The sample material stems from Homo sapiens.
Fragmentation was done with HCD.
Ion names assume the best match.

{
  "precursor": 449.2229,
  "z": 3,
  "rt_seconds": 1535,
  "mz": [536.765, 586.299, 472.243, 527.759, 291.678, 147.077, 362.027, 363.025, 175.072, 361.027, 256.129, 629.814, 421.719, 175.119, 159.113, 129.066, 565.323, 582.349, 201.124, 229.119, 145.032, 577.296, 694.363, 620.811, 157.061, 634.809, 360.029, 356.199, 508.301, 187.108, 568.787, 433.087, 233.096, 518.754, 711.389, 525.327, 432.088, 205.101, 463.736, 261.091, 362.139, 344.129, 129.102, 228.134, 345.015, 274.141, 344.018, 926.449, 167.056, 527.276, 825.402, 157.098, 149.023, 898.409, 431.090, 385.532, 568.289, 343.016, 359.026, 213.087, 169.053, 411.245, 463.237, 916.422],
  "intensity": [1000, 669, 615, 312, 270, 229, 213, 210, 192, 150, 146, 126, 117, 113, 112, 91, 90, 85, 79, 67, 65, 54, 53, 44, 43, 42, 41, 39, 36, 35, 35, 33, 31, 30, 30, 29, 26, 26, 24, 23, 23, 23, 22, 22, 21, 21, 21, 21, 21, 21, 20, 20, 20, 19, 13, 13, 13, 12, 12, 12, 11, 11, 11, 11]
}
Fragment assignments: {"147.077": "a2", "157.061": "b2-H2O", "159.113": "int SV-CO", "175.072": "b2", "175.119": "y1", "187.108": "int SV", "201.124": "int VE-CO", "205.101": "int TM-CO", "229.119": "int VE", "233.096": "int TM", "256.129": "b3-H2O", "261.091": "int ME", "274.141": "b3", "291.678": "y5^2+", "344.129": "int ETM-H2O", "356.199": "y6^2+", "362.139": "int ETM", "411.245": "y3-NH3", "421.719": "y7^2+", "463.237": "y8-H2O^2+", "472.243": "y8^2+", "508.301": "y4-NH3", "525.327": "y4", "527.759": "y9-H2O^2+", "536.765": "y9^2+", "565.323": "y5-NH3", "577.296": "y10-H2O^2+", "582.349": "y5", "586.299": "y10^2+", "620.811": "y11-H2O^2+", "629.814": "y11^2+", "694.363": "y6-NH3", "711.389": "y6", "825.402": "y7-NH3", "926.449": "y8-NH3"}
Possible identities:
  SSVETMEGPPRR 0.99
Formula: C54H92N18O20S | Mass error: +0.9 ppm | Protein match: Zinc finger protein 581 (ZNF581, Q9P0T4) | Position in protein: 15-26 | Protein's organism: Homo sapiens | Precursor neutral mass: 1344.647 Da